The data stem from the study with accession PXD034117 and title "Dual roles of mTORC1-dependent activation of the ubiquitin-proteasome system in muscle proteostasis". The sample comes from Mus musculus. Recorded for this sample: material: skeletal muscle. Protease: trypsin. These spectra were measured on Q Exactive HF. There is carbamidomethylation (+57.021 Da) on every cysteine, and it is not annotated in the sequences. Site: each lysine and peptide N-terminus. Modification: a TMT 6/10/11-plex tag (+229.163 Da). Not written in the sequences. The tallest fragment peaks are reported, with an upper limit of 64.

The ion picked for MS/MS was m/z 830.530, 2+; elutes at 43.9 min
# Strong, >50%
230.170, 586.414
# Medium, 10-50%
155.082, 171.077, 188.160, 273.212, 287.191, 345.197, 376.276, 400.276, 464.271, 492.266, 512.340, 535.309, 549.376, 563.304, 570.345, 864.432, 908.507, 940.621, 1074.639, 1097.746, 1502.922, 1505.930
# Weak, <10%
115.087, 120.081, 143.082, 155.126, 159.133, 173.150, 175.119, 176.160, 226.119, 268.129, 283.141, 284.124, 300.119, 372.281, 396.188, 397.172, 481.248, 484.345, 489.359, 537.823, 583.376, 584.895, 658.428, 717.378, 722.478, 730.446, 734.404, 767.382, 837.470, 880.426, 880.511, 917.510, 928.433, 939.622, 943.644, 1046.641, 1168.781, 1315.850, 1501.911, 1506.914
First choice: DFAPGKPLK
Assignment confidence: 0.99
Explained intensity: 61%
Bond coverage: 7 of 8
Source protein: Aconitate hydratase, mitochondrial (Aco2, Q99KI0)
Observed mass: 1659.045 Da
Order not fixed by the main ion series: P4-G5
Fragment ions: 376.276 [y1], 489.359 [y2], 586.414 [y3], 1097.746 [y6], 549.376 [y6 2+], 1168.781 [y7], 584.895 [y7 2+], 1315.850 [y8], 658.428 [y8 2+], 345.197 [b1], 492.266 [b2], 563.304 [b3], 717.378 [b5], 1074.639 [b6], 537.823 [b6 2+], 464.271 [a2], 535.309 [a3], 1046.641 [a6], 155.082 [internal PG], 226.119 [internal APG], 512.340 [internal PGK], 583.376 [internal APGK], 722.478 [internal PGKPL], 120.081 [imm F], 230.170 [whole tag]